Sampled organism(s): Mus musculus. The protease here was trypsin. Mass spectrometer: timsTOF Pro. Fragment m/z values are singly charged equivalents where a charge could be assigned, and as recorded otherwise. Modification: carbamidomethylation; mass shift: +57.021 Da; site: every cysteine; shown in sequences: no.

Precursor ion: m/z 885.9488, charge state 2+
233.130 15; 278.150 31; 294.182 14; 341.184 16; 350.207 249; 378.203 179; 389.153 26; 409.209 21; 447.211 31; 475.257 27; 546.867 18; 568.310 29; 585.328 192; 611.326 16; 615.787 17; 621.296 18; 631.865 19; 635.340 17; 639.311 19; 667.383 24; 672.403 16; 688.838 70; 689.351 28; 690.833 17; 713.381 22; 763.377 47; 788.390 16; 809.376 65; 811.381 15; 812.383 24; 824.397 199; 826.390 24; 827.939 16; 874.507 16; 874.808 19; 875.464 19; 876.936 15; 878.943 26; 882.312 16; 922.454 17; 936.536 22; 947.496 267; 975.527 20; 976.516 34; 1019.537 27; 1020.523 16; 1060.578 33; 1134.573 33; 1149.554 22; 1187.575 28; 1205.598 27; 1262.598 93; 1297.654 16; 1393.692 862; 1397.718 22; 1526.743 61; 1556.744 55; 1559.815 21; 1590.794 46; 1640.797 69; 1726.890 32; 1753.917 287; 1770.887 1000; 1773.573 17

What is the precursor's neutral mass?
Neutral mass: 1769.883 Da; formula: (m/z − 1.00728) × 2.

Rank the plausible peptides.
K[hydroxyisobutyryl]YPYWPHQPIENL (prob. 0.90)

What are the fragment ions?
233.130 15 ?; 278.150 31 ?; 294.182 14 ?; 341.184 16 ?; 350.207 249 a2; 378.203 179 b2; 389.153 26 ?; 409.209 21 ?; 447.211 31 ?; 475.257 27 b3; 546.867 18 ?; 568.310 29 ?; 585.328 192 y5; 611.326 16 ?; 615.787 17 ?; 621.296 18 b4-NH3; 631.865 19 ?; 635.340 17 ?; 639.311 19 ?; 667.383 24 ?; 672.403 16 ?; 688.838 70 y11-NH3++; 689.351 28 ?; 690.833 17 ?; 713.381 22 y6; 763.377 47 b11++; 788.390 16 ?; 809.376 65 int. PYWPHQ; 811.381 15 ?; 812.383 24 ?; 824.397 199 b5; 826.390 24 ?; 827.939 16 ?; 874.507 16 ?; 874.808 19 ?; 875.464 19 ?; 876.936 15 parent-H2O++; 878.943 26 ?; 882.312 16 ?; 922.454 17 ?; 936.536 22 ?; 947.496 267 y8; 975.527 20 ?; 976.516 34 ?; 1019.537 27 ?; 1020.523 16 ?; 1060.578 33 ?; 1134.573 33 ?; 1149.554 22 ?; 1187.575 28 ?; 1205.598 27 ?; 1262.598 93 ?; 1297.654 16 ?; 1393.692 862 y11; 1397.718 22 ?; 1526.743 61 ?; 1556.744 55 y12; 1559.815 21 ?; 1590.794 46 ?; 1640.797 69 ?; 1726.890 32 ?; 1753.917 287 ?; 1770.887 1000 parent; 1773.573 17 ?

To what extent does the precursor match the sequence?
Theory gives m/z 885.9461; the error is then +3.0 ppm.

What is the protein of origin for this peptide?
ATP synthase peripheral stalk subunit d, mitochondrial (Atp5pd, Q9DCX2), residues 149 to 161.